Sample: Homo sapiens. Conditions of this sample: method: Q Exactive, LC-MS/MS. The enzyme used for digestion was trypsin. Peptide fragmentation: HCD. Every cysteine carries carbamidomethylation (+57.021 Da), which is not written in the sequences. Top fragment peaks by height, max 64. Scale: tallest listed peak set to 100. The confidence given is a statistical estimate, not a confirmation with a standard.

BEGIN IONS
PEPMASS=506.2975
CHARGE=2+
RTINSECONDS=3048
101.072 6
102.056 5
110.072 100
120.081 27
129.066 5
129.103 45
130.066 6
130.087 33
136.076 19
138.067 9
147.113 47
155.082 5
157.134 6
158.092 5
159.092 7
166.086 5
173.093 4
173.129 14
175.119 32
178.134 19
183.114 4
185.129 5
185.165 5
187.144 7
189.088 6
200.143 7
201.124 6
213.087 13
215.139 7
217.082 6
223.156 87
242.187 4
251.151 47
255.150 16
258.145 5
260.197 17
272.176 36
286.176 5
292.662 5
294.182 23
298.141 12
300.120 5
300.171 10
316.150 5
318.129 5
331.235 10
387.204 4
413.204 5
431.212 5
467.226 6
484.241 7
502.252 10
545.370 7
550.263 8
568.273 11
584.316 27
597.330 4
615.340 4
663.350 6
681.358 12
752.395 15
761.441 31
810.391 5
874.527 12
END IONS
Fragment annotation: 147.11 y1+, 260.20 y2+, 331.24 y3+, 545.37 y5+, 761.44 y7+, 874.53 y8+, 251.15 b2+, 467.23 b4+, 568.27 b5+, 681.36 b6+, 752.40 b7+, 129.10 y1-H2O+, 130.09 y1-NH3+, 242.19 y2-H2O+, 550.26 b5-H2O+, 663.35 b6-H2O+, 223.16 a2+, 157.13 internal-LA-CO, 185.13 internal-LA, 187.14 internal-IT-CO, 189.09 internal-TD-CO, 215.14 internal-IT, 217.08 internal-TD, 286.18 internal-TLA, 300.12 internal-TDT-H2O, 318.13 internal-TDT, 431.21 internal-ITDT, 110.07 Imm-H
Interpretation: HITDTLALK - confident
Modified residues: none; Molecular formula: C45H78N12O14; Theoretical neutral mass: 1010.5760 Da; Cleavages seen: 7 of 8; Source protein: Threonine--tRNA ligase, mitochondrial (TARS2, Q9BW92); Residues: 397-405; Measured neutral mass: 1010.580 Da; Order not shown by the fragments: T3-D4